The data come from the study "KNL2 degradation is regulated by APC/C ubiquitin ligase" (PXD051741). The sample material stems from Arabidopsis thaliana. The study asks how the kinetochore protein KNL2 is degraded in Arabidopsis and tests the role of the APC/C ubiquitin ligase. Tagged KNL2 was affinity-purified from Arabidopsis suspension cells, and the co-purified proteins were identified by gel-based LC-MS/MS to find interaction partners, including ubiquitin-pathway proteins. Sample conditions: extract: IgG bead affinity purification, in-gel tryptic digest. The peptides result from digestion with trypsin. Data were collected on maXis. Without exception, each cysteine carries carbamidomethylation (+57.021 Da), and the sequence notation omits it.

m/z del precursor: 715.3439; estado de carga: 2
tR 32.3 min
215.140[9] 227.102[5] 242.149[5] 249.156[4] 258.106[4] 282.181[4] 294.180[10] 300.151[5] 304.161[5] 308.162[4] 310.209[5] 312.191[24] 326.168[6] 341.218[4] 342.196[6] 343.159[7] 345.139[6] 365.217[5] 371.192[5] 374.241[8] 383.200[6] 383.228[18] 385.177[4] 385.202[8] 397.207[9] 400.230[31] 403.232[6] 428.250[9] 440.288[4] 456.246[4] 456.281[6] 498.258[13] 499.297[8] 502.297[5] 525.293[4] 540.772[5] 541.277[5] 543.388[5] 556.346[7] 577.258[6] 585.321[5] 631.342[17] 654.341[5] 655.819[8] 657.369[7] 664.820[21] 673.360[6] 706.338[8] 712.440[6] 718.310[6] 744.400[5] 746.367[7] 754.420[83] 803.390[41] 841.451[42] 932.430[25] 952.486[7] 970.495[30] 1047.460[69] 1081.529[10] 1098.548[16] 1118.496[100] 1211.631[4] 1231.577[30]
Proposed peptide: TPIADEGDEVVER
Certainty: 99%
Could also be: none close
Formula: C59H96N16O25; Calculated mass: 1428.6733 Da; Precursor mass error: -0.0 ppm; Intensity explained: 50%; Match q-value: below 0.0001
Assigned peaks: y2+ = 304.161; y3+ = 403.232; y4+ = 502.297; y5+ = 631.342; y6+ = 746.367; y7+ = 803.390; y8+ = 932.430; y9+ = 1047.460; y10+ = 1118.496; y11+ = 1231.577; y12++ = 664.820; b3+ = 312.191; b4+ = 383.228; b5+ = 498.258; y12-H2O++ = 655.819; b3-H2O+ = 294.180; b4-H2O+ = 365.217; precursor-H2O++ = 706.338; int PIA = 282.181; int PIAD = 397.207